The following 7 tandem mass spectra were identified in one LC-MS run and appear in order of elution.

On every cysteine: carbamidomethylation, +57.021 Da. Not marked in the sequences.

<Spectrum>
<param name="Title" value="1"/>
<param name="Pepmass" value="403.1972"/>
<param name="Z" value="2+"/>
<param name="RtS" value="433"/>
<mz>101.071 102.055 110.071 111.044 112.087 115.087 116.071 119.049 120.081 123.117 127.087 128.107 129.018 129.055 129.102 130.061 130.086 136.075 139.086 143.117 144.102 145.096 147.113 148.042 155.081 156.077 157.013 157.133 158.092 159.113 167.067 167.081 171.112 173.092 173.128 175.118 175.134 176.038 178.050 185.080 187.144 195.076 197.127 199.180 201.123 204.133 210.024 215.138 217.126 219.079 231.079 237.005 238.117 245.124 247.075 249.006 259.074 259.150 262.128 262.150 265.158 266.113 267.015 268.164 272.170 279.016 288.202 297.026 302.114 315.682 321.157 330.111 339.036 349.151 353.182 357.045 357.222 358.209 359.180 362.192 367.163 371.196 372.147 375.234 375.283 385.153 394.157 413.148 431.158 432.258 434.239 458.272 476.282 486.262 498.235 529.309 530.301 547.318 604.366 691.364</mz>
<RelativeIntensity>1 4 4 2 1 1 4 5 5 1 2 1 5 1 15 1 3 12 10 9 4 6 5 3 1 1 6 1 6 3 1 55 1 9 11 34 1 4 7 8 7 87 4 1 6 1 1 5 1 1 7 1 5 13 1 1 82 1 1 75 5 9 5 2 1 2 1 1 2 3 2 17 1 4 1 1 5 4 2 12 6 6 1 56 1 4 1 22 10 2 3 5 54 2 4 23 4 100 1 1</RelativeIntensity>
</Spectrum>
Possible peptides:
  [Gln->pyro-Glu]-QM[Oxidation]ATISR (99%)
Peak labels:
175.12 y(1) +R
262.15 y(2) +S
375.23 y(3) +I
476.28 y(4) +T
547.32 y(5) +A
259.07 b(2) +[Gln->pyro-Glu]-QM[Oxidation]
330.11 b(3) +A
431.16 b(4) +T
158.09 y(1)-NH3
245.12 y(2)-NH3
357.22 y(3)-H2O
358.21 y(3)-NH3
458.27 y(4)-H2O
529.31 y(5)-H2O
265.16 y(5)-H2O^2
195.08 b(2)-CH4SO
266.11 b(3)-CH4SO
367.16 b(4)-CH4SO
413.15 b(4)-H2O
231.08 a(2)
302.11 a(3)
371.20 p-CH4SO^2
145.10 internal AT-CO
155.08 internal AT-H2O
173.09 internal AT
173.13 internal IS-CO
187.14 internal TI-CO
197.13 internal TI-H2O
201.12 internal IS
215.14 internal TI
219.08 internal M[Oxidation]A
101.07 imm(Q)
112.09 imm(R-NH3)

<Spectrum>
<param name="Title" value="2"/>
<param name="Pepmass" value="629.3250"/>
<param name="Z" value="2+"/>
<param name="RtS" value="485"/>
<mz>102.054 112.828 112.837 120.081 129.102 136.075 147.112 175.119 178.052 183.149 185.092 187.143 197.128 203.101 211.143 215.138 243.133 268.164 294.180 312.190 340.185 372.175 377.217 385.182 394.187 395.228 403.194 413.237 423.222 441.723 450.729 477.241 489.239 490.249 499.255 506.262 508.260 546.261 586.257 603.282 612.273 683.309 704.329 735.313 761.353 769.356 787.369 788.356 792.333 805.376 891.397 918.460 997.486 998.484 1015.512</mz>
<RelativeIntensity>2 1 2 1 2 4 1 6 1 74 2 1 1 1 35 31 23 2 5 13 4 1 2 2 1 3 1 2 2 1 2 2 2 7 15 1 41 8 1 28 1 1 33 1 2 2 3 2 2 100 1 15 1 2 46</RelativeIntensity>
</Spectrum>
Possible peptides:
  IEPITTGGGQER (99%)
Peak labels:
175.12 y(1) +R
489.24 y(4) +GQE
546.26 y(5) +G
603.28 y(6) +G
704.33 y(7) +T
805.38 y(8) +T
403.19 y(8)^2
918.46 y(9) +I
1015.51 y(10) +P
508.26 y(10)^2
243.13 b(2) +IE
340.19 b(3) +P
586.26 y(6)-NH3
787.37 y(8)-H2O
788.36 y(8)-NH3
394.19 y(8)-H2O^2
450.73 y(9)-H2O^2
998.48 y(10)-NH3
499.26 y(10)-H2O^2
215.14 a(2)
312.19 a(3)
183.15 internal PI-CO
185.09 internal TT-H2O
203.10 internal TT
211.14 internal PI
413.24 internal PITT
102.05 imm(E)

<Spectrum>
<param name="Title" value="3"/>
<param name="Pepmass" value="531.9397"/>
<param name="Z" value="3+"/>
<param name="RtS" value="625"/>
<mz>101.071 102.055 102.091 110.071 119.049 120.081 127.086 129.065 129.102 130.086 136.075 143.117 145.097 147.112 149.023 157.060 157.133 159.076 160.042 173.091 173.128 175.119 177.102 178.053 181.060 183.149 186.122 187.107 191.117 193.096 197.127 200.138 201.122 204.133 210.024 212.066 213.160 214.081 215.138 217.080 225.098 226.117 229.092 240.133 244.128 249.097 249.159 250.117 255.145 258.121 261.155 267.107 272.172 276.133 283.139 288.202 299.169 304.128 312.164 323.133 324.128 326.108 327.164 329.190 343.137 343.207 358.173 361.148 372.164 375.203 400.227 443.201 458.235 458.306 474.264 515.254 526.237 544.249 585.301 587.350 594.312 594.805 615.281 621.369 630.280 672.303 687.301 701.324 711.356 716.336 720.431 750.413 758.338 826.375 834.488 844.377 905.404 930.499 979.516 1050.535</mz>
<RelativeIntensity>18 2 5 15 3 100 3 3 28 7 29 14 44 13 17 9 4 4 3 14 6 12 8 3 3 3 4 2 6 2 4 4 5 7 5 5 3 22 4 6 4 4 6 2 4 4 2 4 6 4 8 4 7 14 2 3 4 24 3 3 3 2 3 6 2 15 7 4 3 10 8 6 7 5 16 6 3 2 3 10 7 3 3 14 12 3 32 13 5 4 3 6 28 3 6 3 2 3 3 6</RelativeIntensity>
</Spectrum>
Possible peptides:
  TAFSHATQYLVNNK (99%)
Peak labels:
147.11 y(1) +K
261.16 y(2) +N
474.26 y(4) +VN
587.35 y(5) +L
750.41 y(6) +Y
979.52 y(8) +TQ
594.31 y(10)^2 +HA
711.36 y(12)^2 +FS
173.09 b(2) +TA
544.25 b(5) +FSH
615.28 b(6) +A
716.34 b(7) +T
129.10 y(1)-H2O
130.09 y(1)-NH3
244.13 y(2)-NH3
358.17 y(3)-NH3
585.30 y(10)-H2O^2
526.24 b(5)-H2O
826.38 b(8)-H2O
145.10 a(2)
372.16 internal FSH
443.20 internal AFSH
101.07 imm(Q)
110.07 imm(H)
120.08 imm(F)
136.08 imm(Y)

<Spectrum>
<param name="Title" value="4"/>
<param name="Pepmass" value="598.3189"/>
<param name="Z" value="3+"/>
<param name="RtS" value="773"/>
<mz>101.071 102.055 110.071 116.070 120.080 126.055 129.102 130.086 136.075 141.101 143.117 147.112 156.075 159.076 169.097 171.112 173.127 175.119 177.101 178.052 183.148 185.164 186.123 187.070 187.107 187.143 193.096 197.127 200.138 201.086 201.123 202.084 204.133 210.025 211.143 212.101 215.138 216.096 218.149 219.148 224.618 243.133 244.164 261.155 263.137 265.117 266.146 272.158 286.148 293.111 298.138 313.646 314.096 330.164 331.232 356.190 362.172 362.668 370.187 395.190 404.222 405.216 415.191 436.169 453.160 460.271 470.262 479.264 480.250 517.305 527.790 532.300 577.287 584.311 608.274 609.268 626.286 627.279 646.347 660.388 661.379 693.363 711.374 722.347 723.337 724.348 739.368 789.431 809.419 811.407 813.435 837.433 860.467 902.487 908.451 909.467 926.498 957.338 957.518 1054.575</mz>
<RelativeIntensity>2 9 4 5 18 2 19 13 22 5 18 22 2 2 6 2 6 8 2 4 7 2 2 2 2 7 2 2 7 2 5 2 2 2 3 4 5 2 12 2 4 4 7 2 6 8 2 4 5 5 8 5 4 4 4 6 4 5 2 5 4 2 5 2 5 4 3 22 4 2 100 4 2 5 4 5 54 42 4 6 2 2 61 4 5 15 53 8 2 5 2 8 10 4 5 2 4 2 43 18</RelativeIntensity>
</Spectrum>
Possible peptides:
  EREPNIPPAESLEIAK (99%)
Peak labels:
147.11 y(1) +K
218.15 y(2) +A
331.23 y(3) +I
460.27 y(4) +E
660.39 y(6) +SL
789.43 y(7) +E
860.47 y(8) +A
957.52 y(9) +P
479.26 y(9)^2
1054.58 y(10) +P
527.79 y(10)^2
286.15 b(2) +ER
415.19 b(3) +E
626.29 b(5) +PN
313.65 b(5)^2
739.37 b(6) +I
370.19 b(6)^2
129.10 y(1)-H2O
130.09 y(1)-NH3
200.14 y(2)-H2O
201.12 y(2)-NH3
470.26 y(9)-H2O^2
608.27 b(5)-H2O
722.35 b(6)-NH3
723.34 b(13)-NH3^2
102.06 a(1)
711.37 a(6)
141.10 internal PA-CO
169.10 internal PA
183.15 internal IP-CO
201.09 internal AE
211.14 internal IP
212.10 internal PN
215.14 internal LE-CO
243.13 internal LE
266.15 internal PPA
298.14 internal PAE
330.16 internal ESL
395.19 internal PPAE

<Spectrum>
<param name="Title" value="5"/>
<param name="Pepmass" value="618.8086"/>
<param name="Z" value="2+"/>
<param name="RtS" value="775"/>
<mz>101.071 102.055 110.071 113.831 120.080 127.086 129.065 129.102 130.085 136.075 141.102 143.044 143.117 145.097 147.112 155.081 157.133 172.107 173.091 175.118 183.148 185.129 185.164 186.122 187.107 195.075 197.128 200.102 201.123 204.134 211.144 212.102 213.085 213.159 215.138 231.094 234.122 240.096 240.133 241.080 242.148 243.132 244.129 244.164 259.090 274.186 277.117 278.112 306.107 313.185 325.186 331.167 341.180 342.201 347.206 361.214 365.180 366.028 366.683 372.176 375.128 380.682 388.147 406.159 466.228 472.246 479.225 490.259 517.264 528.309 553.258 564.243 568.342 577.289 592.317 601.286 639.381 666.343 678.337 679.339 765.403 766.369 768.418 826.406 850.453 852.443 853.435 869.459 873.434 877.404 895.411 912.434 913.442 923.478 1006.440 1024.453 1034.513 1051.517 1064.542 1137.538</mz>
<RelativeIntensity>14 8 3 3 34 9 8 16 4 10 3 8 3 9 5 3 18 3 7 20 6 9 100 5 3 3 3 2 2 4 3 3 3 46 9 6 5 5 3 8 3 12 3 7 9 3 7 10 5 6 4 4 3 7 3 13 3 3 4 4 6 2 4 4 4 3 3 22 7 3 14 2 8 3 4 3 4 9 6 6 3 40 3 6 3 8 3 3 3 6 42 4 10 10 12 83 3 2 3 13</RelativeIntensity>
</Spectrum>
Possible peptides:
  VLEEFEESVR (99%)
Peak labels:
175.12 y(1) +R
274.19 y(2) +V
361.21 y(3) +S
490.26 y(4) +E
766.37 y(6) +FE
895.41 y(7) +E
1024.45 y(8) +E
1137.54 y(9) +L
213.16 b(2) +VL
342.20 b(3) +E
472.25 y(4)-H2O
601.29 y(5)-H2O
877.40 y(7)-H2O
1006.44 y(8)-H2O
185.16 a(2)
187.11 internal SV
215.14 internal LE-CO
231.09 internal EE-CO
241.08 internal EE-H2O
243.13 internal LE
259.09 internal EE
277.12 internal EF
372.18 internal LEE
388.15 internal EEF-H2O
406.16 internal EEF
102.06 imm(E)
120.08 imm(F)

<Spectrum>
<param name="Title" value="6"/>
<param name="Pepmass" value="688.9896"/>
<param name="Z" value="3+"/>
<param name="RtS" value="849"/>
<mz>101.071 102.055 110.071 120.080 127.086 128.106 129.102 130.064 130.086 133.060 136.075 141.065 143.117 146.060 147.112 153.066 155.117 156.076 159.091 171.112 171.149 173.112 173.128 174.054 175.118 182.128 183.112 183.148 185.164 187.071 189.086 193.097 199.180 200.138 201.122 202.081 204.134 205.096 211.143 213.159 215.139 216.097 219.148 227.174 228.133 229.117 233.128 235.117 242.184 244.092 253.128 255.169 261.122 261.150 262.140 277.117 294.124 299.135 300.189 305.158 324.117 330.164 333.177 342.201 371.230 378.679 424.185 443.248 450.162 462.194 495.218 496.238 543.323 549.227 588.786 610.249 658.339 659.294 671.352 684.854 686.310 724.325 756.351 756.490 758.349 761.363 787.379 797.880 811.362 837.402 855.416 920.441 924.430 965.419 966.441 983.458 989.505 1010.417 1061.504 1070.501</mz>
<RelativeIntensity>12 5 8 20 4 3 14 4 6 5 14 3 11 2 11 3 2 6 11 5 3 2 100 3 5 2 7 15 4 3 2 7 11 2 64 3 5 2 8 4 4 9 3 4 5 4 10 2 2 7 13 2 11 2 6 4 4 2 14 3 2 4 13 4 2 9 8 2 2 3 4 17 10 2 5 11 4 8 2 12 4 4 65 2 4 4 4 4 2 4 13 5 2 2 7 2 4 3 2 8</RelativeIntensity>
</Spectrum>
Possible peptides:
  TVVAGGFESM[Oxidation]SQVPYYADK (99%)
Peak labels:
147.11 y(1) +K
262.14 y(2) +D
333.18 y(3) +A
496.24 y(4) +Y
659.29 y(5) +Y
756.35 y(6) +P
378.68 y(6)^2
855.42 y(7) +V
983.46 y(8) +Q
1070.50 y(9) +S
201.12 b(2) +TV
300.19 b(3) +V
371.23 b(4) +A
761.36 b(8)
129.10 y(1)-H2O
130.09 y(1)-NH3
837.40 y(7)-H2O
966.44 y(8)-NH3
183.11 b(2)-H2O
173.13 a(2)
143.12 internal VA-CO
171.11 internal VA
187.07 internal AD
200.14 internal QV-CO
205.10 internal GF
216.10 internal SQ
228.13 internal QV
233.13 internal PY-CO
261.12 internal PY
277.12 internal FE
424.19 internal PYY
450.16 internal SM[Oxidation]SQ
495.22 internal PYYA
610.25 internal PYYAD
101.07 imm(Q)
102.06 imm(E)
120.08 imm(F)
136.08 imm(Y)

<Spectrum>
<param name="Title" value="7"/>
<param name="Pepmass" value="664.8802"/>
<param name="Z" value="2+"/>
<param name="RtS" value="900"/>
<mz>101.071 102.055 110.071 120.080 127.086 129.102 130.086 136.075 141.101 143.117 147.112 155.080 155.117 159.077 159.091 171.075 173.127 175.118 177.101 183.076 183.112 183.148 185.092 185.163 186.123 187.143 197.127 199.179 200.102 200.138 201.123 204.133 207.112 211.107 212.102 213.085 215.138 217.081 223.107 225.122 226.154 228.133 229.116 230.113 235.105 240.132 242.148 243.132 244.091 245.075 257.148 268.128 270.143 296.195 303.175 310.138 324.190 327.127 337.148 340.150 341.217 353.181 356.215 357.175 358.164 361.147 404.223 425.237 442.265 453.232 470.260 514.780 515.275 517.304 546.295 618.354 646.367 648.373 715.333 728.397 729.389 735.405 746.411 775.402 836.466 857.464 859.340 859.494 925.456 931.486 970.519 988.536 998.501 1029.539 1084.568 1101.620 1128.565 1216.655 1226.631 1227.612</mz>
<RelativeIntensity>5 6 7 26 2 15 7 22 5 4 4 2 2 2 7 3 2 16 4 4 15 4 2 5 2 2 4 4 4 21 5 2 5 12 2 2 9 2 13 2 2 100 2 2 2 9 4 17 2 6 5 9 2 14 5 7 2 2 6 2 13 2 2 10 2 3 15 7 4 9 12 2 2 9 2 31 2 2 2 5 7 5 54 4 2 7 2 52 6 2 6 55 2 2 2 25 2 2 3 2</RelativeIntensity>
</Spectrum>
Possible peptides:
  LNIEIQTLTQR (99%)
Peak labels:
175.12 y(1) +R
303.18 y(2) +Q
404.22 y(3) +T
517.30 y(4) +L
618.35 y(5) +T
746.41 y(6) +Q
859.49 y(7) +I
988.54 y(8) +E
1101.62 y(9) +I
228.13 b(2) +LN
341.22 b(3) +I
470.26 b(4) +E
728.40 y(6)-H2O
729.39 y(6)-NH3
970.52 y(8)-H2O
211.11 b(2)-NH3
324.19 b(3)-NH3
453.23 b(4)-NH3
200.14 a(2)
442.27 a(4)
187.14 internal TL-CO
197.13 internal TL-H2O
212.10 internal QT-H2O
215.14 internal TL
225.12 internal IE-H2O
230.11 internal QT
242.15 internal IQ
243.13 internal IE
356.22 internal IEI
357.18 internal NIE
101.07 imm(Q)
102.06 imm(E)

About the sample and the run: Species listed for the study: Dictyostelium discoideum and Salmonella enterica subsp. enterica serovar Typhimurium str. 14028S. Sample conditions: fraction: gel slice 6. Peptides were generated by digestion with trypsin. MS instrument: Q Exactive | fragmentation: HCD.